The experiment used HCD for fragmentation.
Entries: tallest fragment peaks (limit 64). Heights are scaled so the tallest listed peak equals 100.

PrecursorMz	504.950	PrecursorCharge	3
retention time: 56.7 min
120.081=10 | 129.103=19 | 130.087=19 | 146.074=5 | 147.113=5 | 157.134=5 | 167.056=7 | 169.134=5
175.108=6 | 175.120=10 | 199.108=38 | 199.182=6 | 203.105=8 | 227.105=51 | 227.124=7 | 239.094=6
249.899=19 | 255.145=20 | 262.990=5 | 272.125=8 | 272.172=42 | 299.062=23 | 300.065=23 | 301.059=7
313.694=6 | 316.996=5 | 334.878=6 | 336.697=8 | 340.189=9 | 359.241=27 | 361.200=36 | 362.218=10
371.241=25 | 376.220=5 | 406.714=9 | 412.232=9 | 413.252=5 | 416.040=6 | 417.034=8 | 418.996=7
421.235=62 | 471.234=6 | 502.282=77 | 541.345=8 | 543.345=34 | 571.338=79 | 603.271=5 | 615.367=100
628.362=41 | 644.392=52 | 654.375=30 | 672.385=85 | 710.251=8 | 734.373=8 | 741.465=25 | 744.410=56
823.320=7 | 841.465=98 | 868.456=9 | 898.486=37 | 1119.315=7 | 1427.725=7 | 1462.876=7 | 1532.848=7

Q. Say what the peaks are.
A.
- y1, 175.120
- y2, 272.172
- y3, 371.241
- y4, 502.282
- y5, 615.367
- y6, 744.410
- y7, 841.465
- y7²⁺, 421.235
- b3, 361.200
- b5, 571.338
- b6, 672.385
- b6²⁺, 336.697
- b8, 898.486
- y2-NH3, 255.145
- y7-H2O²⁺, 412.232
- b6-H2O, 654.375
- b7-H2O²⁺, 376.220
- a5, 543.345
- a6, 644.392
- int. TP, 199.108
- int. PE, 227.105
- int. PEL, 340.189
- immonium F, 120.081

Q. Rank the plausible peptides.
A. RFGPLTPELMVPR [90%]

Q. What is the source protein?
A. Replication factor C subunit 5 (RFC5, P40937), residues 173 to 185.

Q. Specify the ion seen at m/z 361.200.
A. The ion observed at m/z 361.200 is b3. It represents the first 3 residues (RFG), charge 1+.

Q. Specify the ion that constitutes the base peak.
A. The peak at m/z 615.367 belongs to y5, i.e. the last 5 residues (LMVPR), charge 1+.